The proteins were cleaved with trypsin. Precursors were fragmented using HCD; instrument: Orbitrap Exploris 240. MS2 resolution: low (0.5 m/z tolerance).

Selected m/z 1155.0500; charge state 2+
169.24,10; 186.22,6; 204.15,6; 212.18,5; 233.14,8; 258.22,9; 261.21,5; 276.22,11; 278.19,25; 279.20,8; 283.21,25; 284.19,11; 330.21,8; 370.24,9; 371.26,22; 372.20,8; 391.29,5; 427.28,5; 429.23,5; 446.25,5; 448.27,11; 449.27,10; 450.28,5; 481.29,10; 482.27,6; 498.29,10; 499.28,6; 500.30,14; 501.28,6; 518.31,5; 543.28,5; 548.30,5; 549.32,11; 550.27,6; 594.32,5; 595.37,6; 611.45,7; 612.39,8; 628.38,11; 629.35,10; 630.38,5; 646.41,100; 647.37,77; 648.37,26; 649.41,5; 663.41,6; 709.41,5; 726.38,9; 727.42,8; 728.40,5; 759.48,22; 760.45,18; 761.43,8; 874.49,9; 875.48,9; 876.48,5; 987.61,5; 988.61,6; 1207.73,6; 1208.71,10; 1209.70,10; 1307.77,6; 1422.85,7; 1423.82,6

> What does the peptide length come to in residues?
It has 22 residues.

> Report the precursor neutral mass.
Using (m/z − 1.00728) × 2, the mass is 2308.085 Da.

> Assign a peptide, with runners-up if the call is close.
- YNPANSGAIDVGYIDIPTGDEK (99%)

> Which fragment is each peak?
646.41: y6; 278.19: b2; 759.48: y7; 276.22: y2; 549.32: y5; 448.27: y4; 628.38: y6-H2O; 874.49: y8; 258.22: y2-H2O; 1207.73: y11; 595.37: y11-H2O++; 429.23: b4-NH3; 261.21: b2-NH3; 446.25: b4; 391.29: y3; 543.28: b5-NH3; 987.61: y9